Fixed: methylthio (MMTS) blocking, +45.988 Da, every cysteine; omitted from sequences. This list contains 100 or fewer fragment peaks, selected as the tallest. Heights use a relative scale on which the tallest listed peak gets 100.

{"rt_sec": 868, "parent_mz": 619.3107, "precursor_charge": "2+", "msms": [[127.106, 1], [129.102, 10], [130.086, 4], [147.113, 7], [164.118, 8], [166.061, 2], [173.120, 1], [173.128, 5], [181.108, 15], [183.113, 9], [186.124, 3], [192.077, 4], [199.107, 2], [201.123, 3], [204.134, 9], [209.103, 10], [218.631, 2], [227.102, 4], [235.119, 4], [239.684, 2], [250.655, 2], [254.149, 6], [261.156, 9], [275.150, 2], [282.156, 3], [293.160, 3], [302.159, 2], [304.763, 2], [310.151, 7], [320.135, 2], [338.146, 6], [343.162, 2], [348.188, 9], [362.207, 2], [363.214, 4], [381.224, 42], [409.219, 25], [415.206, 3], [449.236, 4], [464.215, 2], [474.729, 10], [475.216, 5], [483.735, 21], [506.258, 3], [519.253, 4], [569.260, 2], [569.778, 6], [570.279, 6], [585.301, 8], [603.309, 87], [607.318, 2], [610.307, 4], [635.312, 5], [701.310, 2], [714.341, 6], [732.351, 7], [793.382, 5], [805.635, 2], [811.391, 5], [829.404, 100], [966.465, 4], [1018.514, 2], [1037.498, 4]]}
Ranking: {"VTAHPEPGTSGGK": "99%"}
PTMs: none; Theoretical neutral mass: 1236.6099 Da; Error: -2.4 ppm; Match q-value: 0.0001; Precursor neutral mass: 1236.607 Da
Fragment annotation:
ion	m/z
y1-H2O	129.102
y1-NH3	130.086
y1	147.113
a2	173.128
AH-CO internal	181.108
b2-H2O	183.113
y2-H2O	186.124
PE-CO internal	199.107
b2	201.123
y2	204.134
AH internal	209.103
PE internal	227.102
HP internal	235.119
b3-H2O	254.149
y3	261.156
y7^2	302.159
TAH internal	310.151
PGTS internal	343.162
y4	348.188
a4	381.224
b4	409.219
y9^2	415.206
y5	449.236
y10-H2O^2	474.729
y10^2	483.735
y6	506.258
y11^2	519.253
PEPGTS internal	569.260
y12^2	569.778
y12^2 M+1	570.279
y7-H2O	585.301
y7	603.309
a6	607.318
prec-H2O^2	610.307
b6	635.312
y8-H2O	714.341
y8	732.351
y9-H2O	811.391
y9	829.404
y10	966.465
y11	1037.498

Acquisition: The sample analysed here came from Marchantia polymorpha. Proteins were proteolysed with trypsin. Fragmentation was carried out by HCD, with Orbitrap Exploris 480 as the instrument.